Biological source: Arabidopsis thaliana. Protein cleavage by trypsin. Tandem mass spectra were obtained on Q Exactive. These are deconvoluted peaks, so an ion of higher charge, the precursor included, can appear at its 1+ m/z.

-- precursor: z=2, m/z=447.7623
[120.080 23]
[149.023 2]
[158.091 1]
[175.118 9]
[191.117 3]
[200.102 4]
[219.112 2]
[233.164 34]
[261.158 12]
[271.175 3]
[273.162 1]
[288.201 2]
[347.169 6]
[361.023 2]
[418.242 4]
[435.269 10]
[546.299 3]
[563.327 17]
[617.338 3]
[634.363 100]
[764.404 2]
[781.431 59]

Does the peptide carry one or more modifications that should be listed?
Modifications to report: none.

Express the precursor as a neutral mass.
The expression (m/z − 1.00728) × 2 evaluates to 893.510 Da.

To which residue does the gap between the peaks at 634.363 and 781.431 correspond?
The residue mass of phenylalanine (F) is 147.068, which matches the gap of 147.068.

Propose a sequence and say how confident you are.
IFAQFLR - confident, 99%

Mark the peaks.
y1 175.118
y2 288.201
y3 435.269
y4 563.327
y5 634.363
y6 781.431
b2 261.158
y1-NH3 158.091
y2-NH3 271.175
y3-NH3 418.242
y4-NH3 546.299
y5-NH3 617.338
y6-NH3 764.404
a2 233.164
int FA-CO 191.117
int AQ 200.102
int FA 219.112
int FAQ 347.169
F immonium 120.080